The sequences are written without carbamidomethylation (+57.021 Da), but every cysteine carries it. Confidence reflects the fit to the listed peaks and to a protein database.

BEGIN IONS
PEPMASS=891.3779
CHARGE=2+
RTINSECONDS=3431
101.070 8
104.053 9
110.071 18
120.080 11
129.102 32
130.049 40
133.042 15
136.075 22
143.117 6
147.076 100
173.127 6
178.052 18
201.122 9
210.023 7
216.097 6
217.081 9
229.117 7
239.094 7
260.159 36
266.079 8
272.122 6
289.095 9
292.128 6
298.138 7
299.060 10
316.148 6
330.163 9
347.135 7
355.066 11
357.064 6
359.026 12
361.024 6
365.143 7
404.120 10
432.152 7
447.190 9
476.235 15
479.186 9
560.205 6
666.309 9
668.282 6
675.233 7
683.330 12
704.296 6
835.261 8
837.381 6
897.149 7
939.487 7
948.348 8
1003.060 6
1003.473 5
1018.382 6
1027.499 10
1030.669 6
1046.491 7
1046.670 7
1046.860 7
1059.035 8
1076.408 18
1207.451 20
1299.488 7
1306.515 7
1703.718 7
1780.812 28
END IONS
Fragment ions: y1 +Q (147.076); y2 +I (260.159); y4 +TD (476.235); b3 +GDV (272.122); b4 +C (432.152); b5 +Q (560.205); b6 +D (675.233); b7 +C (835.261); b8 +I (948.348); b9 +Q (1076.408); b10 +M (1207.451); b11 +V (1306.515); y1-NH3 (130.049); VTD-H2O internal (298.138); VTD internal (316.148); TDI internal (330.163); CQD internal (404.120); MVTD internal (447.190); imm Q (101.070); imm M (104.053); imm C(cam) (133.042)
Call: GDVCQDCIQMVTDIQ
Reliability: 0.99
Precursor error: -1.0 ppm
From protein: Prosaposin (PSAP, P07602)
Protein positions: 195-209
Protein's organism: Homo sapiens
Precursor neutral mass: 1780.741 Da
Residues the ladder does not order: G1-V3, T12-D13

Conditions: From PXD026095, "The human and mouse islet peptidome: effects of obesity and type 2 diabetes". Species listed for the study: Homo sapiens and Mus musculus. Digestion: none; peptides measured without protease treatment. For these measurements the instrument was Q Exactive.